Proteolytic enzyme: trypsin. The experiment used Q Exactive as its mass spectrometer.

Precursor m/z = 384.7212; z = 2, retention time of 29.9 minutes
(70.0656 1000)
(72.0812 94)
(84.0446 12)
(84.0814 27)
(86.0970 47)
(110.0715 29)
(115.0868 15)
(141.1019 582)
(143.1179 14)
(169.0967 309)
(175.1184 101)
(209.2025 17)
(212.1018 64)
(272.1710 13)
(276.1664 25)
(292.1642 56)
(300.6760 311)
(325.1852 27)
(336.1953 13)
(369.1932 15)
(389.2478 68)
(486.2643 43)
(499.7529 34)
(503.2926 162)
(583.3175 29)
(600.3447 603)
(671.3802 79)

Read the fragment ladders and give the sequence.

The neutral mass of the precursor (m/z 384.7212, 2+) is 767.428 Da.

y series, C-terminal end first, starting from the mass of water plus a proton (19.018):
y1 175.1184: +156.1006 = R
y2 276.1664: +101.0480 = T
y3 389.2478: +113.0814 = L/I
y4 503.2926: +114.0448 = N
y5 600.3447: +97.0521 = P
y6 671.3802: +71.0355 = A
Beyond the last y ion, up to the whole peptide (MH+): 97.05 = P

Peptide: PAPNLTR | calculated mass: 767.429 Da. Telling L from I takes more than these masses.

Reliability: almost certain, 99%
Explained peaks: P immonium (70.0656); y_5 (600.3447); a_2 (141.1019); y_5++ (300.6760); b_2 (169.0967); y_4 (503.2926); y_1 (175.1184); y_6 (671.3802); y_3 (389.2478); PN internal (212.1018); y_5-NH3++ (292.1642); L/I immonium (86.0970); y_4-NH3 (486.2643); y_5-NH3 (583.3175); PNL internal (325.1852); y_2 (276.1664); y_6++ (336.1953)